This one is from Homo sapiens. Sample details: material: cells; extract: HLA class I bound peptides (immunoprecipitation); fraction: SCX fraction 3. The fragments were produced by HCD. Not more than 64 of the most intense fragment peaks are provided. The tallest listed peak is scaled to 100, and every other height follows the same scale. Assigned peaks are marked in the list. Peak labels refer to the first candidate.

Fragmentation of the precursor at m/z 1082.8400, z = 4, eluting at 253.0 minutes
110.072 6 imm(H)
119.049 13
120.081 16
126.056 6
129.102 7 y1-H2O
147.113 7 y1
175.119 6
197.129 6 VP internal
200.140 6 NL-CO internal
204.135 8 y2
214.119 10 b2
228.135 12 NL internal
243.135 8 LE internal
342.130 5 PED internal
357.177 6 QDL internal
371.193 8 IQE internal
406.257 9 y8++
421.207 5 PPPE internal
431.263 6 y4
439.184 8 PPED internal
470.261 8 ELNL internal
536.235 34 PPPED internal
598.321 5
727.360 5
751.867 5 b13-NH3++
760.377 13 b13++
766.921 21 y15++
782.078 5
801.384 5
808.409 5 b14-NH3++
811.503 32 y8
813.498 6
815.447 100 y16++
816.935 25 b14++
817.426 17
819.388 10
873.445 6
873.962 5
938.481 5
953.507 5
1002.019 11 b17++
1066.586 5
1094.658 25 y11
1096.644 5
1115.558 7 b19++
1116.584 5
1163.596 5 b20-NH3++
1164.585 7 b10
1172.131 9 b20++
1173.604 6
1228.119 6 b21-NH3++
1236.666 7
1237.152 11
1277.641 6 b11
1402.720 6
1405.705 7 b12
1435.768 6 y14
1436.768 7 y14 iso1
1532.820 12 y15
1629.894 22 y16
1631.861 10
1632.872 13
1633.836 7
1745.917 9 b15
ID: VNLSQDLEHQLQNIIQELNLEILPPPEDPSVPVALNIGK picked at isotope +1, 85%
Modifications: none
Chemical formula: C193H316N50O62
Explained intensity: 72%
Order not shown by the fragments: V1-N2, L3-Q10, Q16-E17, L18-N19, E21-L23, P26-D28, P29-V31, P32-L35, N36-I37